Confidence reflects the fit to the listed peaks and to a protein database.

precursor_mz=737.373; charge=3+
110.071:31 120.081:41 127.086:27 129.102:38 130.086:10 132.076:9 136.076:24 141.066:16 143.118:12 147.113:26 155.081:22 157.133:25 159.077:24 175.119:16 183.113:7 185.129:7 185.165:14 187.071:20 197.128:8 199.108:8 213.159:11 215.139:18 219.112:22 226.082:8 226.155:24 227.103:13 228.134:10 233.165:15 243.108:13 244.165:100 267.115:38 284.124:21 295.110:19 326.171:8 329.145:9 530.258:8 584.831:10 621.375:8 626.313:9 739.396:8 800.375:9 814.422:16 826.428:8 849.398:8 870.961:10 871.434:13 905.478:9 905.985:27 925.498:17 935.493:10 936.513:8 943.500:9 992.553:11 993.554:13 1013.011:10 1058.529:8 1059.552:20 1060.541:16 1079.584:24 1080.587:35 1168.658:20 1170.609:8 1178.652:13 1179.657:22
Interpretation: GEGPELDVNMPKADVDISVPK
Chance of being right: 90%
Lower-ranked matches: -
Modifications: none; Chemical formula: C95H156N24O34S; Explained intensity: 35%; Species: Mus musculus; Observed mass: 2209.097 Da; Order not shown by the fragments: G1-E2, G3-P4, D7-M10, P11-K12, A13-V19
Peak assignments: 147.113 -> y1; 244.165 -> y2; 943.500 -> y9; 1168.658 -> y11; 584.831 -> y11^2; 814.422 -> y15^2; 870.961 -> y16^2; 935.493 -> y17^2; 187.071 -> b2; 129.102 -> y1-H2O; 130.086 -> y1-NH3; 226.155 -> y2-H2O; 925.498 -> y9-H2O; 226.082 -> b3-H2O; 159.077 -> a2; 284.124 -> int(EGP); 329.145 -> int(DVN); 626.313 -> int(PKADVD)
Apparently also in the isolation window: YMVSGTNVYGILR [z=2] - 175.119 -> y1; 295.110 -> b2; 621.375 -> y5; 992.553 -> y9; 1079.584 -> y10; 1178.652 -> y11

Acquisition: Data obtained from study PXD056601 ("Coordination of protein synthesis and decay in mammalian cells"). The sample is from Mus musculus. Protease for the digest: trypsin. Note that the data were acquired on Orbitrap Exploris 480 with HCD fragmentation.